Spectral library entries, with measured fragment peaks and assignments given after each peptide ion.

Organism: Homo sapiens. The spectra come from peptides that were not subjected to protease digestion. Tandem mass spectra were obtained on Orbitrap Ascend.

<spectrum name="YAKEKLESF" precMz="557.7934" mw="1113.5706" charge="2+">
<peakList>
  <peak mz="120.081" intensity="5" label="immonium F"/>
  <peak mz="129.102" intensity="11"/>
  <peak mz="131.082" intensity="7"/>
  <peak mz="133.086" intensity="1"/>
  <peak mz="136.076" intensity="17" label="immonium Y"/>
  <peak mz="138.055" intensity="1"/>
  <peak mz="147.113" intensity="2"/>
  <peak mz="159.077" intensity="3"/>
  <peak mz="166.086" intensity="6" label="y1"/>
  <peak mz="182.082" intensity="2"/>
  <peak mz="200.140" intensity="2" label="int. AK"/>
  <peak mz="201.124" intensity="1"/>
  <peak mz="207.113" intensity="13" label="a2"/>
  <peak mz="230.081" intensity="1"/>
  <peak mz="235.108" intensity="4" label="b2"/>
  <peak mz="240.135" intensity="2" label="int. KE-H2O"/>
  <peak mz="243.134" intensity="2" label="int. LE"/>
  <peak mz="253.119" intensity="10" label="y2"/>
  <peak mz="258.145" intensity="2" label="int. KE"/>
  <peak mz="288.121" intensity="2"/>
  <peak mz="339.204" intensity="2"/>
  <peak mz="363.204" intensity="3" label="b3"/>
  <peak mz="413.755" intensity="4"/>
  <peak mz="414.257" intensity="5"/>
  <peak mz="417.740" intensity="1"/>
  <peak mz="431.738" intensity="1" label="b7 2+"/>
  <peak mz="432.233" intensity="3" label="y7-NH3 2+"/>
  <peak mz="452.251" intensity="2"/>
  <peak mz="452.288" intensity="2"/>
  <peak mz="457.594" intensity="1"/>
  <peak mz="466.748" intensity="1"/>
  <peak mz="484.258" intensity="3"/>
  <peak mz="488.311" intensity="2"/>
  <peak mz="492.246" intensity="1" label="b4"/>
  <peak mz="494.162" intensity="1"/>
  <peak mz="497.273" intensity="1"/>
  <peak mz="513.782" intensity="2"/>
  <peak mz="526.274" intensity="1"/>
  <peak mz="534.792" intensity="2"/>
  <peak mz="540.276" intensity="2"/>
  <peak mz="548.265" intensity="2"/>
  <peak mz="552.354" intensity="1"/>
  <peak mz="587.303" intensity="1"/>
  <peak mz="587.375" intensity="2"/>
  <peak mz="623.344" intensity="4" label="y5"/>
  <peak mz="628.369" intensity="2"/>
  <peak mz="659.424" intensity="1"/>
  <peak mz="699.405" intensity="2"/>
  <peak mz="715.402" intensity="5"/>
  <peak mz="729.457" intensity="2"/>
  <peak mz="733.423" intensity="4" label="b6"/>
  <peak mz="734.370" intensity="3" label="y6-H2O"/>
  <peak mz="752.383" intensity="8" label="y6"/>
  <peak mz="786.437" intensity="2"/>
  <peak mz="819.839" intensity="1"/>
  <peak mz="826.504" intensity="16"/>
  <peak mz="862.468" intensity="12" label="b7"/>
  <peak mz="870.512" intensity="1"/>
  <peak mz="880.476" intensity="32" label="y7"/>
  <peak mz="949.496" intensity="9" label="b8"/>
  <peak mz="951.516" intensity="19" label="y8"/>
  <peak mz="1000.529" intensity="8"/>
  <peak mz="1096.575" intensity="7"/>
  <peak mz="1114.577" intensity="100" label="precursor"/>
</peakList>
</spectrum>
Certainty: very strong, 99%

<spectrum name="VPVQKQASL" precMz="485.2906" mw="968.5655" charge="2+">
<peakList>
  <peak mz="120.081" intensity="13"/>
  <peak mz="129.102" intensity="11"/>
  <peak mz="130.087" intensity="7"/>
  <peak mz="132.102" intensity="7" label="y1"/>
  <peak mz="136.076" intensity="4"/>
  <peak mz="157.097" intensity="3"/>
  <peak mz="159.113" intensity="9"/>
  <peak mz="166.087" intensity="4"/>
  <peak mz="169.134" intensity="15" label="a2"/>
  <peak mz="173.129" intensity="13"/>
  <peak mz="175.108" intensity="5"/>
  <peak mz="187.108" intensity="4"/>
  <peak mz="197.129" intensity="10" label="b2"/>
  <peak mz="215.139" intensity="4"/>
  <peak mz="219.135" intensity="7" label="y2"/>
  <peak mz="219.150" intensity="14"/>
  <peak mz="239.151" intensity="3"/>
  <peak mz="254.162" intensity="9"/>
  <peak mz="279.137" intensity="9"/>
  <peak mz="338.680" intensity="3"/>
  <peak mz="341.219" intensity="5"/>
  <peak mz="353.686" intensity="4"/>
  <peak mz="366.132" intensity="26"/>
  <peak mz="383.160" intensity="4"/>
  <peak mz="385.706" intensity="7"/>
  <peak mz="395.158" intensity="4"/>
  <peak mz="412.256" intensity="7"/>
  <peak mz="427.248" intensity="5" label="y8-NH3 2+"/>
  <peak mz="432.168" intensity="5"/>
  <peak mz="440.670" intensity="8"/>
  <peak mz="453.214" intensity="5"/>
  <peak mz="454.740" intensity="3"/>
  <peak mz="522.279" intensity="7"/>
  <peak mz="546.327" intensity="11" label="y5"/>
  <peak mz="565.321" intensity="7"/>
  <peak mz="593.316" intensity="48"/>
  <peak mz="596.225" intensity="5"/>
  <peak mz="620.258" intensity="6"/>
  <peak mz="620.324" intensity="3"/>
  <peak mz="626.340" intensity="4"/>
  <peak mz="642.361" intensity="4"/>
  <peak mz="652.379" intensity="4" label="int. PVQKQA"/>
  <peak mz="656.375" intensity="4" label="y6-H2O"/>
  <peak mz="670.364" intensity="3"/>
  <peak mz="674.386" intensity="14" label="y6"/>
  <peak mz="676.355" intensity="3"/>
  <peak mz="678.361" intensity="4"/>
  <peak mz="691.294" intensity="35"/>
  <peak mz="711.416" intensity="3"/>
  <peak mz="723.388" intensity="61"/>
  <peak mz="740.353" intensity="32"/>
  <peak mz="751.445" intensity="6" label="b7"/>
  <peak mz="755.435" intensity="3"/>
  <peak mz="767.396" intensity="13"/>
  <peak mz="770.392" intensity="8"/>
  <peak mz="771.432" intensity="8"/>
  <peak mz="773.455" intensity="23" label="y7"/>
  <peak mz="783.446" intensity="8"/>
  <peak mz="807.446" intensity="37"/>
  <peak mz="838.330" intensity="8"/>
  <peak mz="870.507" intensity="100" label="y8"/>
  <peak mz="881.336" intensity="37"/>
  <peak mz="951.555" intensity="7"/>
  <peak mz="969.580" intensity="50" label="precursor"/>
</peakList>
</spectrum>
Certainty: very strong, 99%